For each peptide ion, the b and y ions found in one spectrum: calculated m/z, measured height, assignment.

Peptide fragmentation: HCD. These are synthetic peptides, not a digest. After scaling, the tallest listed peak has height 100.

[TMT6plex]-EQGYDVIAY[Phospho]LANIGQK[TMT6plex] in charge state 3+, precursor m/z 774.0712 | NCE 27
376.276 29 y1
504.334 13 y2
561.356 100 y3
674.440 14 y4
700.381 4 y10^2+
788.483 31 y5
822.383 11 b5
859.520 19 y6
921.452 19 b6
1034.536 41 b7
1105.573 12 b8
1348.602 9 b9

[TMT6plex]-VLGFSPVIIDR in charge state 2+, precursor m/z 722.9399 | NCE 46
175.119 100 y1
290.146 9 y2
329.239 53 b1
403.230 8 y3
442.323 22 b2
499.344 34 b3
516.314 7 y4
615.382 1 y5
646.413 28 b4
712.435 10 y6
733.445 47 b5
799.467 5 y7
830.497 3 b6
929.566 10 b7
946.536 2 y8
1003.557 8 y9
1116.641 9 y10

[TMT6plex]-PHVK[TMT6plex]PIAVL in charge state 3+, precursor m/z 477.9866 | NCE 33
132.102 10 y1
231.170 6 y2
232.645 6 b2^2+
282.179 16 b3^2+
460.808 100 b4^2+
464.282 16 b2
509.334 3 b5^2+
512.344 3 y5
563.350 3 b3
565.876 25 b6^2+
601.395 75 b7^2+
650.929 15 b8^2+
869.602 1 y6

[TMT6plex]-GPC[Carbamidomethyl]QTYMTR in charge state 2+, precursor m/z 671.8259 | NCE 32
175.119 51 y1
276.167 5 y2
287.192 17 b1
407.207 2 y3
528.734 6 y8^2+
544.275 4 b3
570.270 4 y4
671.318 100 y5
773.381 21 b5
799.377 4 y6
936.445 25 b6
959.407 3 y7
1056.460 20 y8
1067.485 20 b7
1168.533 16 b8

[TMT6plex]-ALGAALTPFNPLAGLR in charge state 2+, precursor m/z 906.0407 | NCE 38
175.119 24 y1
301.207 100 b1
345.224 7 y3
414.291 35 b2
416.262 9 y4
471.313 41 b3
542.350 46 b4
613.387 51 b5
626.398 32 y6
726.471 42 b6
740.441 9 y7
827.519 49 b7
984.562 39 y9
1071.640 4 b9
1085.610 19 y10
1185.683 16 b10
1198.694 16 y11
1269.731 20 y12
1340.769 9 y13
1397.790 39 y14
1510.874 23 y15

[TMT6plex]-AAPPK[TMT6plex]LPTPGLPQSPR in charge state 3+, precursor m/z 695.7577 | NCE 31
175.119 4 y1
272.172 4 y2
301.207 22 b1
359.204 2 y3
372.244 43 b2
426.240 4 y8^2+
462.308 35 b5^2+
469.297 2 b3
518.850 100 b6^2+
567.376 2 b7^2+
584.315 13 y5
617.900 57 b8^2+
694.937 11 b10^2+
751.479 33 b11^2+
754.421 2 y7
808.988 9 y13^2+
851.473 48 y8
857.514 78 y14^2+
864.035 9 b13^2+
893.033 26 y15^2+
907.551 11 b14^2+
952.521 4 y9
956.077 4 b15^2+
1036.692 4 b6
1049.574 80 y10
1162.658 11 y11